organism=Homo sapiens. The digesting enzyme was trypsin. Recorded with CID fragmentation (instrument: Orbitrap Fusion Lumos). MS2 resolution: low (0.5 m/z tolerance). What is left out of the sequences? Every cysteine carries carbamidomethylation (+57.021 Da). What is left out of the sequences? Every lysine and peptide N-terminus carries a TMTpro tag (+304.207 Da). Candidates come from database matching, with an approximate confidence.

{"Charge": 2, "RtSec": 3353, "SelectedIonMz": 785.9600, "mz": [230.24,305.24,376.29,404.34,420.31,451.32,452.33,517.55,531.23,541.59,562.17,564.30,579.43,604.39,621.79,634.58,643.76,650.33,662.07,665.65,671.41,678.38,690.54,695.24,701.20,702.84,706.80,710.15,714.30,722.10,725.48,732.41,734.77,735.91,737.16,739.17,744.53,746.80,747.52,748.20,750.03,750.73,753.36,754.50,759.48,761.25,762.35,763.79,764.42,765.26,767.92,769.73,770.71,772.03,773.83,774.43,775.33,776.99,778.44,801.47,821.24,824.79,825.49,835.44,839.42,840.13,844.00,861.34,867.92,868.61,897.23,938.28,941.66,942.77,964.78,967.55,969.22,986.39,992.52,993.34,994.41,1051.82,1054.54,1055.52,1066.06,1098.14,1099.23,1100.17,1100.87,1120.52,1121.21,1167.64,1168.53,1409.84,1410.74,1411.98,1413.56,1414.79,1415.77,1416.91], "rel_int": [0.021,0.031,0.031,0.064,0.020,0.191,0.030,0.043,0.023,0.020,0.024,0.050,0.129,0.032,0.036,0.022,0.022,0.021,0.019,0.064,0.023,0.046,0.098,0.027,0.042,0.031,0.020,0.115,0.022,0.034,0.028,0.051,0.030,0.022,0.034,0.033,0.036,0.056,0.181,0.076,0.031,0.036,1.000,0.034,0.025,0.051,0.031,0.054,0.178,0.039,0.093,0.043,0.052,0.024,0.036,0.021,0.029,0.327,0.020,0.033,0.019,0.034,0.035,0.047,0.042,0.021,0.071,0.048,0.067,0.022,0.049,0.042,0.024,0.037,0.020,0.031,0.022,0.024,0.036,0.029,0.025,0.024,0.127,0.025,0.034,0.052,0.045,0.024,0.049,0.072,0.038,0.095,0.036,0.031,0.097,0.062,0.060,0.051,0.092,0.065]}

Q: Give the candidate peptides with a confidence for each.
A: VLSQEMQK 0.99

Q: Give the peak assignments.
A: a1 at 376.29 | b1 at 404.34 | y1 at 451.32 | y1 iso1 at 452.33 | y2 at 579.43 | b3 at 604.39 | y3 at 710.15 | b4 at 732.41 | precursor-H2O++ at 776.99 | y4 at 839.42 | y5 at 967.55 | b6 at 992.52 | y6 at 1054.54 | y6 iso1 at 1055.52 | b7 at 1120.52 | y7 at 1167.64 | y7 iso1 at 1168.53